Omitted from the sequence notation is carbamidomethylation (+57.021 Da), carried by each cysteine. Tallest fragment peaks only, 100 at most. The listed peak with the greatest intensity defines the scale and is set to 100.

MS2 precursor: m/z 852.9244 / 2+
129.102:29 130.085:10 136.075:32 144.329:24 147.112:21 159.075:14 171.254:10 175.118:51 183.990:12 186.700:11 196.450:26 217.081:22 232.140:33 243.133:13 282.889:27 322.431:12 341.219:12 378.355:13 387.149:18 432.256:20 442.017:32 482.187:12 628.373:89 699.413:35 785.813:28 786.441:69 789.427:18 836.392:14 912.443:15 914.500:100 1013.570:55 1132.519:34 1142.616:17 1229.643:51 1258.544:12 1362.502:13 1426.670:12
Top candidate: ASSTESEVQSAPVTVGR
Estimated probability: 99%
Other contenders: none close
Mods: none
Matched intensity: 55%
Bonds covered: 11 of 16
From protein: Serine/threonine-protein kinase WNK4 (wnk4a, A0A671YCH3)
Observed mass: 1703.834 Da
Order not shown by the fragments: A1-S2, S3-E5, P12-V13, T14-V15
Peak annotations: b2 (159.075); y1 (175.118); internal-ES (217.081); y2 (232.140); y4 (432.256); y6 (628.373); y7 (699.413); y8 (786.441); y9 (914.500); y10 (1013.570); y11 (1142.616); y12 (1229.643)

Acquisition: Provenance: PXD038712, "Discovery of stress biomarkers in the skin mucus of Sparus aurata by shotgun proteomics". The sample was obtained from Sparus aurata. Sample details: material: skin mucus; treatment: hypoxia. The peptides result from digestion with trypsin. Instrument of acquisition: Q Exactive.